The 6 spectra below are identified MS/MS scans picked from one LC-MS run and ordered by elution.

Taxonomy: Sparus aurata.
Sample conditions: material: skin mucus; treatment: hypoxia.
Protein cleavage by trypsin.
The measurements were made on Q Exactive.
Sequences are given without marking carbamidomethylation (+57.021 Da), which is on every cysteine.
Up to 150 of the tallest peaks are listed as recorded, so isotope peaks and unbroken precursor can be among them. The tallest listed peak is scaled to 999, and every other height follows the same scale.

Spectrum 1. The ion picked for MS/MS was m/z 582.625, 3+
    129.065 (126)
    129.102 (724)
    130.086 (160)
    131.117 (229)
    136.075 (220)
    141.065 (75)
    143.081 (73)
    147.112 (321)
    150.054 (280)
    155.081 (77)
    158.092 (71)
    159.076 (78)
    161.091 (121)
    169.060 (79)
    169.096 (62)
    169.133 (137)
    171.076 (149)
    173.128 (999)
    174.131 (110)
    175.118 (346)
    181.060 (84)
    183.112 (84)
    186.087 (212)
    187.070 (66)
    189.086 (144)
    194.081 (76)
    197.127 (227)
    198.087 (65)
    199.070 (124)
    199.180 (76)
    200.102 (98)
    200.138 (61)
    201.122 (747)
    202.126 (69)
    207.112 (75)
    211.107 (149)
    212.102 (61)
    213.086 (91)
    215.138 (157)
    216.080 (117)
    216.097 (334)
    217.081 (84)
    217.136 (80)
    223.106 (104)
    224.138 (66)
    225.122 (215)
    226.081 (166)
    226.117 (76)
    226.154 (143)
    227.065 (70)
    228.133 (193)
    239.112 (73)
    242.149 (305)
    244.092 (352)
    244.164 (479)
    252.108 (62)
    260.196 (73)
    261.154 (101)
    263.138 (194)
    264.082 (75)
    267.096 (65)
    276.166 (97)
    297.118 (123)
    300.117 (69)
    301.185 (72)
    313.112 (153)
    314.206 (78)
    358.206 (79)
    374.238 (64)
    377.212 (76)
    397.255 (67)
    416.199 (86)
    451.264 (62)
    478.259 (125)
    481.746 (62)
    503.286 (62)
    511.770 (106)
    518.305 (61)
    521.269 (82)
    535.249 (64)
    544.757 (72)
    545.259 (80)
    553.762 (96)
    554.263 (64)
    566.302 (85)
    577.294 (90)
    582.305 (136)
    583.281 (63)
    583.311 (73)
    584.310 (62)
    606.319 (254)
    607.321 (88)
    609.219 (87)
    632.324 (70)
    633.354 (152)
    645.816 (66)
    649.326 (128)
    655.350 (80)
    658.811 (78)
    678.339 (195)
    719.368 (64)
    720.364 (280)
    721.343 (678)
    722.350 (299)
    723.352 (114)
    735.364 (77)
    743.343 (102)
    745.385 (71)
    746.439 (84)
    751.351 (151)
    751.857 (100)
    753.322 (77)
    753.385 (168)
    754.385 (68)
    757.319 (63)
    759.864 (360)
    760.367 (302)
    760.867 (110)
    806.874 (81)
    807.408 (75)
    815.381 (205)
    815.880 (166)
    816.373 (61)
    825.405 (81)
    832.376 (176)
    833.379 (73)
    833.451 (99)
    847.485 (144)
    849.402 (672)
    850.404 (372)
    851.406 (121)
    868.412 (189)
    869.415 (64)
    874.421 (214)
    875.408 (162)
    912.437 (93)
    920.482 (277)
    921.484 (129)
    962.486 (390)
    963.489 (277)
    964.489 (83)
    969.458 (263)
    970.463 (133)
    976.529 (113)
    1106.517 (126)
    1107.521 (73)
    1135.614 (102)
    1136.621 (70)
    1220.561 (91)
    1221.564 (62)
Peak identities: 136.075 [imm(Y)] | 158.092 [y1-NH3] | 175.118 [y1] | 200.138 [a2] | 211.107 [b2-NH3] | 228.133 [b2] | 451.264 [y3] | 544.757 [y9-H2O++] | 545.259 [y9-H2O++ isotope] | 553.762 [y9++] | 554.263 [y9++ isotope] | 649.326 [y5-NH3] | 658.811 [y11-NH3++] | 751.351 [y13-NH3++] | 751.857 [y13-NH3++ isotope] | 753.385 [y6] | 754.385 [y6 isotope] | 759.864 [y13++] | 760.367 [y13++ isotope] | 760.867 [y13++ 2nd isotope] | 815.381 [y14-NH3++] | 815.880 [y14-NH3++ isotope] | 868.412 [y7] | 869.415 [y7 isotope] | 969.458 [y8] | 970.463 [y8 isotope] | 1106.517 [y9] | 1107.521 [y9 isotope] | 1220.561 [y10] | 1221.564 [y10 isotope]
Call: VQGQLNHTDSSQYIR [99%]
Chemical formula: C73H116N24O26 | Protein: Ecotropic viral integration site 5 (EVI5, A0A671V104) | Residues: 668-682 | Residues whose order the peaks leave open: V1-Q2, G3-L5, S10-Q12, Y13-I14

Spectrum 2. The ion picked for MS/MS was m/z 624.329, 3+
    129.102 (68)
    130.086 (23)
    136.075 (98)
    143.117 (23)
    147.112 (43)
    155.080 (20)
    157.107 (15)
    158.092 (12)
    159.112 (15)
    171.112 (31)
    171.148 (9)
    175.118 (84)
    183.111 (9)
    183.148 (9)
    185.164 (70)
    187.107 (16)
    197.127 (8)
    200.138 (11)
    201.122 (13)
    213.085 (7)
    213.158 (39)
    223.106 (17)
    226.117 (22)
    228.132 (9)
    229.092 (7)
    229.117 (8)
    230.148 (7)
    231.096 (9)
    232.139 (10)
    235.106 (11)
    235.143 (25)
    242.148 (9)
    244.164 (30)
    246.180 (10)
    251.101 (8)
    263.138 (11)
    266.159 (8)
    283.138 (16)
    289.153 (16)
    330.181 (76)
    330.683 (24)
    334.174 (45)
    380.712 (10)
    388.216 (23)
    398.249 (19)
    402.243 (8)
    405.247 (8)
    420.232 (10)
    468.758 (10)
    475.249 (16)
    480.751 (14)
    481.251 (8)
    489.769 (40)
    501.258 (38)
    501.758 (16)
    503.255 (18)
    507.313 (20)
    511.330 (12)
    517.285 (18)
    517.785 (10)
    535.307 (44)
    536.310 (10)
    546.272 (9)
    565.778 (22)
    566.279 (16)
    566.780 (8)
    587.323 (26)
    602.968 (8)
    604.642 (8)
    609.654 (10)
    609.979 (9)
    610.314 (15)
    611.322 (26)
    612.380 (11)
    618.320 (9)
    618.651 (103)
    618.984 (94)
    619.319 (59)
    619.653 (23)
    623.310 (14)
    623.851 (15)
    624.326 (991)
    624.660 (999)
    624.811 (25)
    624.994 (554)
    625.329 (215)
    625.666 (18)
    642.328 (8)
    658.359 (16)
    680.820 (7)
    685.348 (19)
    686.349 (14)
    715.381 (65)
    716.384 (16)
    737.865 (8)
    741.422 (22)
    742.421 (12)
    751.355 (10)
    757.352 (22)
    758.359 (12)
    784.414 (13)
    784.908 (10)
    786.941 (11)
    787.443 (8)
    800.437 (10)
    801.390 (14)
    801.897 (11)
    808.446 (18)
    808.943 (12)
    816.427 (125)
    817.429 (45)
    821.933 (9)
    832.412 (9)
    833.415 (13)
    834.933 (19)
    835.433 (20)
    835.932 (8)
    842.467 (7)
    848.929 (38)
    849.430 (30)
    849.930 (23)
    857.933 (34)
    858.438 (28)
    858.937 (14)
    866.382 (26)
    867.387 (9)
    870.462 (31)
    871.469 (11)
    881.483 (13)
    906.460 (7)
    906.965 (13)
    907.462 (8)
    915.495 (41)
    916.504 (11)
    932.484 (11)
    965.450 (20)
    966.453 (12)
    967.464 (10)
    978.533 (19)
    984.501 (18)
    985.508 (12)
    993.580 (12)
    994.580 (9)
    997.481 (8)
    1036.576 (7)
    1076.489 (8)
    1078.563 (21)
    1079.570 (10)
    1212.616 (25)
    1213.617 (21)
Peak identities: 157.107 [y1-H2O] | 158.092 [y1-NH3] | 175.118 [y1] | 330.181 [y5++] | 330.683 [y5++ isotope] | 398.249 [b3] | 501.258 [y8++] | 501.758 [y8++ isotope] | 503.255 [y4] | 511.330 [b4] | 565.778 [y9++] | 566.279 [y9++ isotope] | 566.780 [y9++ 2nd isotope] | 612.380 [b5] | 618.320 [precursor-H2O+++] | 618.651 [precursor-NH3+++] | 618.984 [precursor-NH3+++ isotope] | 619.319 [precursor-NH3+++ 2nd isotope] | 619.653 [precursor-NH3+++ 3rd isotope] | 624.326 [precursor+++] | 624.660 [precursor+++ isotope] | 624.994 [precursor+++ 2nd isotope] | 625.329 [precursor+++ 3rd isotope] | 642.328 [y5-NH3] | 680.820 [y11++] | 741.422 [b6] | 742.421 [b6 isotope] | 757.352 [y6-NH3] | 758.359 [y6-NH3 isotope] | 784.414 [b13++] | 801.390 [y13++] | 801.897 [y13++ isotope] | 842.467 [a7] | 848.929 [b14++] | 849.430 [b14++ isotope] | 849.930 [b14++ 2nd isotope] | 857.933 [y14++] | 858.438 [y14++ isotope] | 858.937 [y14++ 2nd isotope] | 870.462 [b7] | 871.469 [b7 isotope] | 984.501 [b8] | 985.508 [b8 isotope] | 1212.616 [b10] | 1213.617 [b10 isotope]
Call: RLQLTEENLDRAQER [99%]
Chemical formula: C76H131N27O28 | Protein: Tropomyosin alpha-3 chain-like (LOC115581997, A0A671UX99) | Residues: 56-70 | Residues whose order the peaks leave open: L9-D10, A12-Q13

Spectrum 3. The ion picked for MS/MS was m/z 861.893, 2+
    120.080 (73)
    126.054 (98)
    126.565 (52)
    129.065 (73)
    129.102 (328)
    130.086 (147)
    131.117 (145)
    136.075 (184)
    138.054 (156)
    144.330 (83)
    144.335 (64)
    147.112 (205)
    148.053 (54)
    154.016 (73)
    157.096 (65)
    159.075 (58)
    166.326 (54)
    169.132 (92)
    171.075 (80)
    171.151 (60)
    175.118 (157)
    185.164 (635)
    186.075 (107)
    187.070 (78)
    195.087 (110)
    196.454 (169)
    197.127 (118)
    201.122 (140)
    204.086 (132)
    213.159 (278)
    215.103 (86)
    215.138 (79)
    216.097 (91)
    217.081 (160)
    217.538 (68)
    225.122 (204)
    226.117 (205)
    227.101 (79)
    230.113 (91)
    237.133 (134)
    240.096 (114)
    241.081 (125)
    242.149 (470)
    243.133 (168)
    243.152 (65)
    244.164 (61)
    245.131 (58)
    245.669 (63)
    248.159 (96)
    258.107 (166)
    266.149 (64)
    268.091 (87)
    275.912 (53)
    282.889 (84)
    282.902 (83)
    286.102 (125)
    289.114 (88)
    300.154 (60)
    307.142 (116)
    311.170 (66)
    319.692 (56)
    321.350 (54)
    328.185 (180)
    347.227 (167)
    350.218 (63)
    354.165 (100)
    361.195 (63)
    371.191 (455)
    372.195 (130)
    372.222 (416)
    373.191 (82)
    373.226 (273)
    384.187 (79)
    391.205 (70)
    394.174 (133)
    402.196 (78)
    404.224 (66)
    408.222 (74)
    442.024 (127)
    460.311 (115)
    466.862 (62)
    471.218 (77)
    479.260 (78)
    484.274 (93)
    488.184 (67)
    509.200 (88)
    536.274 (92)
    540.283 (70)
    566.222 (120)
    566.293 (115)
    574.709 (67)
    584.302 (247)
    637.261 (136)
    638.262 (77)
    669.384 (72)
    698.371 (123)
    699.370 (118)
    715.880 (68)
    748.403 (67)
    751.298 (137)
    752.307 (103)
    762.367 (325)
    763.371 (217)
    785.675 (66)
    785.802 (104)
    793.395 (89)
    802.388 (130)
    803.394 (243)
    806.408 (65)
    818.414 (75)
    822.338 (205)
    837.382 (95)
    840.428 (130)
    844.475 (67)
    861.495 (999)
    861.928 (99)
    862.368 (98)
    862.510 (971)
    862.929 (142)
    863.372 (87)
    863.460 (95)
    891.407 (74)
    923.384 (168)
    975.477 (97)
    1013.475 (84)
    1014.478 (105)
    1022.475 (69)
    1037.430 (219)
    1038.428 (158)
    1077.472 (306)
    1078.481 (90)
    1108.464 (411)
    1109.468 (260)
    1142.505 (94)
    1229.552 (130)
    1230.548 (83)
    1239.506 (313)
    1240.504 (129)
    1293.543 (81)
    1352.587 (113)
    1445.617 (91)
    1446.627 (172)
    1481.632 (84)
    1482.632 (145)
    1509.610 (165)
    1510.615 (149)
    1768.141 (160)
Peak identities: 129.102 [y1-H2O] | 130.086 [y1-NH3] | 147.112 [y1] | 225.122 [b2-NH3] | 242.149 [b2] | 243.152 [b2 isotope] | 307.142 [y2] | 354.165 [b3-NH3] | 371.191 [b3] | 372.195 [b3 isotope] | 394.174 [y3] | 484.274 [b4] | 509.200 [y4] | 566.222 [y5] | 637.261 [y6] | 638.262 [y6 isotope] | 751.298 [y7] | 752.307 [y7 isotope] | 822.338 [y8] | 923.384 [y9] | 1037.430 [y10] | 1038.428 [y10 isotope] | 1108.464 [y11] | 1109.468 [y11 isotope] | 1239.506 [y12] | 1240.504 [y12 isotope] | 1352.587 [y13] | 1481.632 [y14] | 1482.632 [y14 isotope]
Call: LQELMANTANAGDSCK [99%]
Chemical formula: C68H115N21O27S2 | Protein: Dystonin (DST, A0A671WQE1) | Residues: 3908-3923 | Residues whose order the peaks leave open: L1-Q2

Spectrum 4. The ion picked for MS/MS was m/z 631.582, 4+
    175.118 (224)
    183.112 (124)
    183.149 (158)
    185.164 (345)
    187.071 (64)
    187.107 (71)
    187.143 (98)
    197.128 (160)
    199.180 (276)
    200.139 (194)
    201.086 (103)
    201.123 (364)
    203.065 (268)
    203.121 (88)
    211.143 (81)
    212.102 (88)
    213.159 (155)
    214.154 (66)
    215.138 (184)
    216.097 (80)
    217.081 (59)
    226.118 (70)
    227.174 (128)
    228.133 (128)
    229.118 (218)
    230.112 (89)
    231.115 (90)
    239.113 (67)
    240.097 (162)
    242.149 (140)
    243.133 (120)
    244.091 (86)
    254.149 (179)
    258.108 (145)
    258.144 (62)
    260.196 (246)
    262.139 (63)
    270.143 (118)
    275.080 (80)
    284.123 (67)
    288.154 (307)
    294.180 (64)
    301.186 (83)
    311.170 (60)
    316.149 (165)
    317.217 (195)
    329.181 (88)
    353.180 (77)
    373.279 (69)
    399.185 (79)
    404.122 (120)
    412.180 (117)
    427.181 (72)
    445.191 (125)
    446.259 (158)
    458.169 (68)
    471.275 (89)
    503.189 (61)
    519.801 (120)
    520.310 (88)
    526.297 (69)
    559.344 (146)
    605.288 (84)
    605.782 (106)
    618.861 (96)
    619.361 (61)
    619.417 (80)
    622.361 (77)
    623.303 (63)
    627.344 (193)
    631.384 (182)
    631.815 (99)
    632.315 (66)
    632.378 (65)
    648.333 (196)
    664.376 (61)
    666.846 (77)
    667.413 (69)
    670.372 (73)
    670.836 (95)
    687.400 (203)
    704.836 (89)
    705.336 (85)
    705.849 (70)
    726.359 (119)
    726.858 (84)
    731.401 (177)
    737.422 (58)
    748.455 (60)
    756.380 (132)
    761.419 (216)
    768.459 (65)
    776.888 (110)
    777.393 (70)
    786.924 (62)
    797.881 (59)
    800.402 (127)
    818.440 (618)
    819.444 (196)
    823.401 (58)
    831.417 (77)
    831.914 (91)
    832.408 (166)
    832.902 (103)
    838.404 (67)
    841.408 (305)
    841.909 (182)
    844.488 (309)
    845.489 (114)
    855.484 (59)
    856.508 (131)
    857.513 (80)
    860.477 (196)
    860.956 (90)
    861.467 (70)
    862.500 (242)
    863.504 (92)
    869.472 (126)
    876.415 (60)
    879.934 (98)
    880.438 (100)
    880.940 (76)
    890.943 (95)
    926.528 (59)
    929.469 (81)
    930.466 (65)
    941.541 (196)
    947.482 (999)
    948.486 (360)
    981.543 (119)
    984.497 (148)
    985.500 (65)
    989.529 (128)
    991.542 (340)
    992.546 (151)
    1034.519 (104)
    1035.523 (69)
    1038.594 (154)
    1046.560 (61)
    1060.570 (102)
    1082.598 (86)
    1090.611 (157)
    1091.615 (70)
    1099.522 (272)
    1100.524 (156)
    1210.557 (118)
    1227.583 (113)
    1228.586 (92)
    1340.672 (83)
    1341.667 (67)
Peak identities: 212.102 [b3-H2O] | 230.112 [b3] | 260.196 [y2] | 301.186 [a4] | 311.170 [b4-H2O] | 329.181 [b4] | 526.297 [y4] | 605.288 [y10-H2O++] | 605.782 [y10-NH3++] | 627.344 [y5] | 667.413 [b7] | 670.836 [y11++] | 726.359 [y12-NH3++] | 726.858 [y12-NH3++ isotope] | 756.380 [y6] | 768.459 [b8] | 855.484 [b9] | 869.472 [y7] | 926.528 [b10] | 984.497 [y8] | 985.500 [y8 isotope] | 1099.522 [y9] | 1100.524 [y9 isotope] | 1210.557 [y10-NH3] | 1227.583 [y10] | 1228.586 [y10 isotope] | 1340.672 [y11] | 1341.667 [y11 isotope]
Call: TAGVKPITSAEQLQDDLETHELK [90%]
Chemical formula: C108H179N29O40 | Protein: BCL2-associated athanogene 6 (BAG6, A0A671W2E7) | Residues: 1166-1188 | Residues whose order the peaks leave open: T1-G3, K5-I7, E11-Q12, H20-E21, L22-K23

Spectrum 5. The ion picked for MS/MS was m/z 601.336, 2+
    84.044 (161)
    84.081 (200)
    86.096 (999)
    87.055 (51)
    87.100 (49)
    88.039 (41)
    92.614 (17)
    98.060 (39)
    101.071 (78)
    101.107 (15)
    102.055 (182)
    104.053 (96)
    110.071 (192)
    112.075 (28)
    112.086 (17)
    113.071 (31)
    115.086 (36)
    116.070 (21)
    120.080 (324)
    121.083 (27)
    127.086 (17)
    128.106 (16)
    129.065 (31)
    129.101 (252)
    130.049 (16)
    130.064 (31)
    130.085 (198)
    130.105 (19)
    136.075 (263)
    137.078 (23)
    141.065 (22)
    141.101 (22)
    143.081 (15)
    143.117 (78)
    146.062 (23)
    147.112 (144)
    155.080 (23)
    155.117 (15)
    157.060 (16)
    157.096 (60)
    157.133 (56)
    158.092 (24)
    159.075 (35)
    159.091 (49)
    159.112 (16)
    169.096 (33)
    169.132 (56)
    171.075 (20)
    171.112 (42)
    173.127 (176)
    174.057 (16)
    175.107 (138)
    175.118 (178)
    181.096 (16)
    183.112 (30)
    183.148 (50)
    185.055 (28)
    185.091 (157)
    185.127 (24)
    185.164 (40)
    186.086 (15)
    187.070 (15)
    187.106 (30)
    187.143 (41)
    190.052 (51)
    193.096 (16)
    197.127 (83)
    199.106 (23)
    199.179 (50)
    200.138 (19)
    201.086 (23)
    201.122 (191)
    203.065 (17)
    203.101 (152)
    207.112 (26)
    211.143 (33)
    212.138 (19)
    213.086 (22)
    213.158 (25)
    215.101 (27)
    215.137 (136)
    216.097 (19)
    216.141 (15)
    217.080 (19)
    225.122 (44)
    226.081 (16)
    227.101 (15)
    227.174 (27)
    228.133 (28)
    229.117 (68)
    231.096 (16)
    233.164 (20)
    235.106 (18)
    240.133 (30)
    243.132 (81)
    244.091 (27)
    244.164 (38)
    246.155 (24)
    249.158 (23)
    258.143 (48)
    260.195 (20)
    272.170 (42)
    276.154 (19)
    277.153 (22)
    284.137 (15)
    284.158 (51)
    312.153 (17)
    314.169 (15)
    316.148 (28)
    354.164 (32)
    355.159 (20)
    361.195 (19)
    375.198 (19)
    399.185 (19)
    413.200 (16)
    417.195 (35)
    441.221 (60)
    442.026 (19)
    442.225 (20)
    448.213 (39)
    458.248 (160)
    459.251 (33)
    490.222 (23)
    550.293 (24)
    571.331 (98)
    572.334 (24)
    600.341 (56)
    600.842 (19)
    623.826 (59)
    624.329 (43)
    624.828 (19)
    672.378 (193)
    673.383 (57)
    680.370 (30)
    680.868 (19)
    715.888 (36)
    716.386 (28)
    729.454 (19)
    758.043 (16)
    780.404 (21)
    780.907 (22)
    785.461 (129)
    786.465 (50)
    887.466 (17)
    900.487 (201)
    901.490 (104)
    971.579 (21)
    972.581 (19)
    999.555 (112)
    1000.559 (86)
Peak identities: 86.096 [imm(L/I)] | 87.100 [imm(L/I) isotope] | 88.039 [imm(D)] | 112.086 [imm(R-NH3)] | 158.092 [y1-NH3] | 159.091 [imm(W)] | 175.107 [a2] | 175.118 [y1] | 185.091 [b2-H2O] | 203.101 [b2] | 284.158 [b3-H2O] | 316.148 [int(TVD)] | 361.195 [y2] | 399.185 [b4-H2O] | 417.195 [b4] | 441.221 [y3-NH3] | 442.225 [y3-NH3 isotope] | 458.248 [y3] | 459.251 [y3 isotope] | 571.331 [y4] | 572.334 [y4 isotope] | 672.378 [y5] | 673.383 [y5 isotope] | 785.461 [y6] | 786.465 [y6 isotope] | 900.487 [y7] | 901.490 [y7 isotope] | 999.555 [y8] | 1000.559 [y8 isotope]
Call: TTVDLTLPWR [90%]
Chemical formula: C55H88N14O16 | Protein: ASPSCR1 tether for SLC2A4, UBX domain containing (aspscr1, A0A671TLF3) | Residues: 53-62 | Residues whose order the peaks leave open: none

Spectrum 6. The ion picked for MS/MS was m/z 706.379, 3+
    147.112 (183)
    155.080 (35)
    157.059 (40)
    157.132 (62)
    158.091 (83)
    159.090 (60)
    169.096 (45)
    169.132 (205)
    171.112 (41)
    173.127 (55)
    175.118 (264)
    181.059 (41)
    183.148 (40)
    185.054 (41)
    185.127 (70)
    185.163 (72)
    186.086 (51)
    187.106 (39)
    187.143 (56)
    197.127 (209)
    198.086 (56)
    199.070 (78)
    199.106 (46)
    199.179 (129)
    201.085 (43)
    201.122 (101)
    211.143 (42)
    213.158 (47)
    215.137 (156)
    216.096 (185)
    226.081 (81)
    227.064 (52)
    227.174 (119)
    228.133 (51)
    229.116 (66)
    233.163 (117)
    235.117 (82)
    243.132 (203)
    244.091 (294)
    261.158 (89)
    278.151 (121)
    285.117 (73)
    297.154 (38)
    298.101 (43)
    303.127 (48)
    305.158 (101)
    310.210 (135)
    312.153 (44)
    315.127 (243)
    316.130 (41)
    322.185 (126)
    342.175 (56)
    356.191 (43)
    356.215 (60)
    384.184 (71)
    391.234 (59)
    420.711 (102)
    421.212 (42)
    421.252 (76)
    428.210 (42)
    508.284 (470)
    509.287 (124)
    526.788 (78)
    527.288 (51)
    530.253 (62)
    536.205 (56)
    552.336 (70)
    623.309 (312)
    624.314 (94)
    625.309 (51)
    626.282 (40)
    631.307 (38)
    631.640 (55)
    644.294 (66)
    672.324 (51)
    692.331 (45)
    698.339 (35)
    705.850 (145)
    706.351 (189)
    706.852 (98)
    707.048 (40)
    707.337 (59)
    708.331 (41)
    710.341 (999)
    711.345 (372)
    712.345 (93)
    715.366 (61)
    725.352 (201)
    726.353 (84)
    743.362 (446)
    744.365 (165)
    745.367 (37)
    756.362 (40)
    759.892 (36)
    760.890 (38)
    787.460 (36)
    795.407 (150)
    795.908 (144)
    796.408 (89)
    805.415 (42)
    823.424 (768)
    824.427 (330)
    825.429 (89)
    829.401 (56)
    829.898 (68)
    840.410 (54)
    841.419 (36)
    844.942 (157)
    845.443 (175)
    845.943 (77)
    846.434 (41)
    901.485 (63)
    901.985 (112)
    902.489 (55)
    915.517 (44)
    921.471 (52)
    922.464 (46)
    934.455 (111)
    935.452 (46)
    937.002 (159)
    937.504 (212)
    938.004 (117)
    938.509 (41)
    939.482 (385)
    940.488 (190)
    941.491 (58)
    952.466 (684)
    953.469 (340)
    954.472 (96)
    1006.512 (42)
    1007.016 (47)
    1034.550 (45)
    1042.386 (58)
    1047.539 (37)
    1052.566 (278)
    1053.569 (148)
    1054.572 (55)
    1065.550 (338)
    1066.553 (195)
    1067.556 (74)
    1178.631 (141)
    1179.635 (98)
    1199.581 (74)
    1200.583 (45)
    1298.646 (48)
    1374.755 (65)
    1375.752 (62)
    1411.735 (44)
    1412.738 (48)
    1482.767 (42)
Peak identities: 158.091 [y1-NH3] | 169.096 [int(SV-H2O)] | 169.132 [int(VP-CO)] | 173.127 [int(LS-CO)] | 175.118 [y1] | 185.163 [int(VL-CO)] | 186.086 [int(QG)] | 187.106 [int(SV)] | 197.127 [int(VP)] | 198.086 [b3-H2O] | 199.179 [int(LL-CO)] | 201.122 [int(LS)] | 213.158 [int(VL)] | 215.137 [int(LE-CO)] | 216.096 [b3] | 227.174 [int(LL)] | 228.133 [int(VQ)] | 243.132 [int(LE)] | 285.117 [b4-H2O] | 303.127 [b4] | 305.158 [y2-NH3] | 310.210 [int(PVL)] | 322.185 [y2] | 342.175 [int(VQGG)] | 356.215 [int(LLE)] | 384.184 [b5-H2O] | 421.252 [y3] | 508.284 [y4] | 509.287 [y4 isotope] | 530.253 [b6] | 552.336 [int(PVLLE)] | 623.309 [y5] | 624.314 [y5 isotope] | 626.282 [b8-H2O] | 644.294 [b8] | 692.331 [y6-H2O] | 710.341 [y6] | 711.345 [y6 isotope] | 712.345 [y6 2nd isotope] | 715.366 [a9] | 725.352 [b9-H2O] | 726.353 [b9-H2O isotope] | 743.362 [b9] | 744.365 [b9 isotope] | 745.367 [b9 2nd isotope] | 805.415 [y7-H2O] | 823.424 [y7] | 824.427 [y7 isotope] | 825.429 [y7 2nd isotope] | 840.410 [b10] | 841.419 [b10 isotope] | 921.471 [b11-H2O] | 934.455 [y8-H2O] | 935.452 [y8-H2O isotope] | 939.482 [b11] | 940.488 [b11 isotope] | 941.491 [b11 2nd isotope] | 952.466 [y8] | 953.469 [y8 isotope] | 954.472 [y8 2nd isotope] | 1034.550 [b12-H2O] | 1047.539 [y9-H2O] | 1052.566 [b12] | 1053.569 [b12 isotope] | 1054.572 [b12 2nd isotope] | 1065.550 [y9] | 1066.553 [y9 isotope] | 1067.556 [y9 2nd isotope] | 1178.631 [y10] | 1179.635 [y10 isotope] | 1374.755 [y12] | 1375.752 [y12 isotope]
Call: ASGSVQGGVPVLLELSDSVFR [99%]
Chemical formula: C93H153N25O31 | Protein: D-3-phosphoglycerate dehydrogenase (PHGDH, A0A671YUI3) | Residues: 432-452 | Residues whose order the peaks leave open: A1-G3, V5-Q6